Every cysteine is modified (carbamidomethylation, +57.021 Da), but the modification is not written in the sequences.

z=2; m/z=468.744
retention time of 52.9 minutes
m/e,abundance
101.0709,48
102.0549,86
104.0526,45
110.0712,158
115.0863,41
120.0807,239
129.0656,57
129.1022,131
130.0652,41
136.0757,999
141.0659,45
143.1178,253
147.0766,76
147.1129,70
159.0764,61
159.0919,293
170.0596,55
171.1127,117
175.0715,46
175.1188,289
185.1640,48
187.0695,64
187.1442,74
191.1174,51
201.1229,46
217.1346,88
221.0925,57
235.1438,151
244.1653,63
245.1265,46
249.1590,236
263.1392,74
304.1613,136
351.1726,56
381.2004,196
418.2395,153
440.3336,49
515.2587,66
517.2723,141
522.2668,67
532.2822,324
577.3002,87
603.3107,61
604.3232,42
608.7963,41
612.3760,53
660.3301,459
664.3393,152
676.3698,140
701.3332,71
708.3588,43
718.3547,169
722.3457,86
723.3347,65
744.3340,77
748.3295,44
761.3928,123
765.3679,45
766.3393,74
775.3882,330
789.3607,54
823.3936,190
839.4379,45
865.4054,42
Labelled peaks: 175.1188 -> y1, 304.1613 -> y2, 603.3107 -> y5, 660.3301 -> y6, 823.3936 -> y7, 249.1590 -> a2, 102.0549 -> immonium E, 136.0757 -> immonium Y
Best match: LYGAIDER 99%
PTMs: none
Elemental formula: C41H65N11O14
Monoisotopic mass: 935.4712 Da
Share of listed intensity explained: 31%
Measured neutral mass: 935.473 Da
Residues the ladder does not order: A4-D6

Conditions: Protein cleavage by trypsin. Instrument: Orbitrap Exploris 480, HCD.